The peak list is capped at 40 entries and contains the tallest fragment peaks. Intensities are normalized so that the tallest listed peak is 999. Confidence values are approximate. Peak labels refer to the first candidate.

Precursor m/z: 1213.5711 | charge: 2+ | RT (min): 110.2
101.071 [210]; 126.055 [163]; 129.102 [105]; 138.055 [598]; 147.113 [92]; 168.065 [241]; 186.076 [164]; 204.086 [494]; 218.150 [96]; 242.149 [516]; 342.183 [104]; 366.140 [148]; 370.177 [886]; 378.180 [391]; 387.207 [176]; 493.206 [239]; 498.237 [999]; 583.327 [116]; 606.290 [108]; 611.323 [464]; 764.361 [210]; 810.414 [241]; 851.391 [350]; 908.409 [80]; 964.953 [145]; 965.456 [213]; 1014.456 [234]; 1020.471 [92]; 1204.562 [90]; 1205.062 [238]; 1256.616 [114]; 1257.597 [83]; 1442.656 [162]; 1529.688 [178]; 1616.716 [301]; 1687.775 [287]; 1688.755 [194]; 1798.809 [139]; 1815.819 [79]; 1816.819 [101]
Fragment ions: 147.113 [y1 +K], 218.150 [y2 +A], 378.180 [y3 +C[Carbamidomethyl]], 493.206 [y4 +D], 606.290 [y5 +L], 764.361 [y7 +GT], 851.391 [y8 +S], 1014.456 [y9 +Y], 1442.656 [y13], 1529.688 [y14 +S], 1616.716 [y15 +S], 1815.819 [y17 +QA], 908.409 [y17++], 964.953 [y18++ +I], 370.177 [b3 +C[Pyro-carbamidomethyl]LL], 498.237 [b4 +Q], 611.323 [b5 +I], 810.414 [b7 +QA], 129.102 [y1-H2O], 1020.471 [y19-NH3++], 342.183 [a3], 583.327 [a5], 1204.562 [prec-H2O++], 1205.062 [prec-NH3++], 242.149 [internal-LQ], 101.071 [Imm-Q], 965.456 [y18++ isotope], 1816.819 [y17 isotope]
Call: C[Pyro-carbamidomethyl]LLQIQASSGENKYSGTLDC[Carbamidomethyl]AK (confidence 70%)
Neutral mass: 2425.128 Da

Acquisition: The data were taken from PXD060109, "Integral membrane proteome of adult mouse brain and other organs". Sample organism: Mus musculus. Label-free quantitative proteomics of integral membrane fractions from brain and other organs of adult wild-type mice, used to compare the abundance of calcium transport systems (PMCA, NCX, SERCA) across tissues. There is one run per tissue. Conditions of this sample: genotype: wild type; material: kidney; extract: integral membrane fraction (carbonate-extracted); time: adult. The sample was digested using trypsin.